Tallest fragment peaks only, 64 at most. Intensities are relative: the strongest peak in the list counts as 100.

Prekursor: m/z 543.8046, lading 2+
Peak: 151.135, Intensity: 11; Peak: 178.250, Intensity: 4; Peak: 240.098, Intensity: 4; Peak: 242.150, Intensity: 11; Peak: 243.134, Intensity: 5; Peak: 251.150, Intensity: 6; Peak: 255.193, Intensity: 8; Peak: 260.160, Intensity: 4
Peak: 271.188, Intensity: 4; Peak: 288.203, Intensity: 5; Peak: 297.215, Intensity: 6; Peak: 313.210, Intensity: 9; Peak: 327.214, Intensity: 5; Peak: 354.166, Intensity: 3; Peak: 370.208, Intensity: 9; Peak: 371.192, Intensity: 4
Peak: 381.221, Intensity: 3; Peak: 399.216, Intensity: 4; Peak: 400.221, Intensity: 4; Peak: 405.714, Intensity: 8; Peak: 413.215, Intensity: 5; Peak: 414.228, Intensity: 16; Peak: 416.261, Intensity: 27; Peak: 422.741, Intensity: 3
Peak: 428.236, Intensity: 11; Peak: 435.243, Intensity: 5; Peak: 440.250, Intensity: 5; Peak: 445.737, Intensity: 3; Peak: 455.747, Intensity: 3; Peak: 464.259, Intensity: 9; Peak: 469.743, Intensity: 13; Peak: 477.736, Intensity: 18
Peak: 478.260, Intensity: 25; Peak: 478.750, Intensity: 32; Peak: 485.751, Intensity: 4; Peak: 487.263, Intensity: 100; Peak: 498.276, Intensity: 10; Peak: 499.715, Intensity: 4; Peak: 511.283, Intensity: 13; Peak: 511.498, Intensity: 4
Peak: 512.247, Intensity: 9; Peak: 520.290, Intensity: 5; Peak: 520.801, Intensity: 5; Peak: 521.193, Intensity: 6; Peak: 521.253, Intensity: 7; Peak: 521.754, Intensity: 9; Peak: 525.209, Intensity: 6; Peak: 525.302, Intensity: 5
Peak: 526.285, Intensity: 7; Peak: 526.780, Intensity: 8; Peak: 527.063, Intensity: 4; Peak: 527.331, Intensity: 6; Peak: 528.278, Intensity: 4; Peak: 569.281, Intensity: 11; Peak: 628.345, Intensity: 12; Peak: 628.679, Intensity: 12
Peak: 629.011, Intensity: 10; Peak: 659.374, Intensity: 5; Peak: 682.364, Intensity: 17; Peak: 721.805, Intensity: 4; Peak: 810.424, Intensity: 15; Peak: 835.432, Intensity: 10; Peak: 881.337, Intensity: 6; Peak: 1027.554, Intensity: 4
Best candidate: RRDSALQQL
Probability: 0.99
Alternatives: none in contention
PTMs: none
Calculated mass: 1085.5942 Da
Precursor error: +0.5 ppm
Intensity explained: 27%
Cleavages seen: 4 of 8
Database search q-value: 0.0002
Source protein: Centrosomal protein of 85 kDa (CEP85, Q6P2H3)
Residues: 620-628
Taxon: Homo sapiens
Observed mass: 1085.595 Da
What each peak is: 478.260: b8++ | 682.364: b6-NH3 | 414.228: b7++ | 810.424: b7-NH3 | 469.743: b8-NH3++ | 428.236: b3 | 242.150: y2-H2O | 569.281: b5-NH3 | 370.208: y3-H2O | 313.210: b2 | 405.714: b7-NH3++ | 243.134: y2-NH3 | 659.374: y6 | 400.221: internal SALQ | 371.192: y3-NH3 | 260.160: y2

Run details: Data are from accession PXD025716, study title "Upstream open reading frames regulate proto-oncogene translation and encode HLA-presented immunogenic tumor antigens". Biological source: Homo sapiens. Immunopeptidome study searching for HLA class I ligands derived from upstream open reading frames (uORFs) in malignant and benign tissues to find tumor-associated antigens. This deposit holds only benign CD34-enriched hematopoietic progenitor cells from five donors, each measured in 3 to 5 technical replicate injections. The sample: material: CD34-enriched hematopoietic progenitor cells from mobilized blood; clinical group: benign (no hematological malignancy); extract: HLA class I peptides (W6/32 immunoaffinity); method: nano-LC-MS/MS, Orbitrap Fusion Lumos, CID, positive. These are peptides measured without any protease digest. Fragmentation was carried out by CID.